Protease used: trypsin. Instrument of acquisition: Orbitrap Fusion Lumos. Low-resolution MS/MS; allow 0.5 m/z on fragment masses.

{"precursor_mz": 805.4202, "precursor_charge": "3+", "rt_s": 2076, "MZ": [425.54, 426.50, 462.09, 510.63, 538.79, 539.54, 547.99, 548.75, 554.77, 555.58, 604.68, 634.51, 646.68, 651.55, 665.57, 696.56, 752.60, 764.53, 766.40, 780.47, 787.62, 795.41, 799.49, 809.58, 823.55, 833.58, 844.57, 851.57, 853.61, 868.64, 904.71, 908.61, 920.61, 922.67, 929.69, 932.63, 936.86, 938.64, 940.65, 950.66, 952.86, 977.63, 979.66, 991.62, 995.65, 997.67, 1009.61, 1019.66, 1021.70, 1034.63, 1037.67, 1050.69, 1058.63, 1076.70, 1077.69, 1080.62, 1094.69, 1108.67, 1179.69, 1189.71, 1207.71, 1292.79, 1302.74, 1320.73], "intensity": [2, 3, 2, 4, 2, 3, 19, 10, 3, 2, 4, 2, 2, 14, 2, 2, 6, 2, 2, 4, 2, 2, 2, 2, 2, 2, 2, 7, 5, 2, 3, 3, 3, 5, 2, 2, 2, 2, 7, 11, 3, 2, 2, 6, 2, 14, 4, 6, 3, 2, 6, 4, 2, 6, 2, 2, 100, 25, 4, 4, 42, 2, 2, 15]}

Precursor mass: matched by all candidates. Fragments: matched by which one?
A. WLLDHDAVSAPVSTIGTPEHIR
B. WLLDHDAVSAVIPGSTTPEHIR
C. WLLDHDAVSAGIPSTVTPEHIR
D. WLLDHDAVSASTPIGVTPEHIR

WLLDHDAVSAVIPGSTTPEHIR, labeled B. Series b and y, matched ions: 17 for A, 20 for B, 13 for C and 14 for D.

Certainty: 99%
Ions assigned:
b_7²⁺ 426.50
y_10²⁺ 547.99
y_5 651.55
b_5 665.57
y_6 752.60
b_6 780.47
b_7 851.57
y_7 853.61
y_8 940.65
b_8 950.66
y_9-H2O 979.66
y_9 997.67
b_9-H2O 1019.66
b_9 1037.67
y_10-H2O 1076.70
y_10 1094.69
b_10 1108.67
y_11 or b_11 1207.71
b_12 1320.73